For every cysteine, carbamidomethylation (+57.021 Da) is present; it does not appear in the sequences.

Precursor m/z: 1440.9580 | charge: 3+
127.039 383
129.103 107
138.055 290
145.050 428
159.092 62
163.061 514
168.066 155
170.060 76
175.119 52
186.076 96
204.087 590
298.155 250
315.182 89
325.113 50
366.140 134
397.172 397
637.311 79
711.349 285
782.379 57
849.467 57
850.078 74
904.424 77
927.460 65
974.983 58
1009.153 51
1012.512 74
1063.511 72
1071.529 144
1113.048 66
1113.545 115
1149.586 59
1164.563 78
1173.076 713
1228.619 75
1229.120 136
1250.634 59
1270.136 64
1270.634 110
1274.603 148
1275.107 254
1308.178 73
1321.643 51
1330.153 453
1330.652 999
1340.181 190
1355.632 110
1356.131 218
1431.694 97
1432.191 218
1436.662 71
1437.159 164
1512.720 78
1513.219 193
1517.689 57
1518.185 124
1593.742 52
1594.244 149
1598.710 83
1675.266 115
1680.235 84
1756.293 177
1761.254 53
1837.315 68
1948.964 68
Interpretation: WKPPSDPNGN(HexNAc2Hex9)ITHYLVFWER (confidence 0.90)
Molecular formula: C186H278N32O85
Bonds covered: 7 of 19
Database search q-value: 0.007
Protein's organism: Homo sapiens
Residues the ladder does not order: W1-K2, P3-D6, P7-I11, H13-Y14, L15-V16, F17-E19
Fragment ions: HexNAc fragment at 138.055, W immonium at 159.092, HexNAc-2H2O at 168.066, y1 at 175.119, HexNAc-H2O at 186.076, HexNAc at 204.087, b2-NH3 at 298.155, b2 at 315.182, HexHexNAc at 366.140, PPSD internal at 397.172, y4 at 637.311, b6 at 711.349, y6 at 849.467, b17-H2O(2+) at 974.983, y18(2+) at 1071.529, y8 at 1149.586, Y0(2+) at 1228.619, Y0(2+) 13C at 1229.120, y9 at 1250.634, Y1(2+) at 1330.153, Y1(2+) 13C at 1330.652, Y2(2+) at 1431.694, Y2(2+) 13C at 1432.191, Y3(2+) at 1512.720, Y3(2+) 13C at 1513.219, Y4(2+) at 1593.742, Y4(2+) 13C at 1594.244, b17-H2O at 1948.964

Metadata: The specimen is from Homo sapiens. Conditions of this sample: strain: HepG2; material: cells; genotype: ectopic expression of FLAG-tagged insulin receptor; extract: anti-FLAG immunoprecipitation of insulin receptor, on-bead trypsin digest. The digest was prepared with trypsin. These are HCD spectra acquired on Orbitrap Fusion Lumos.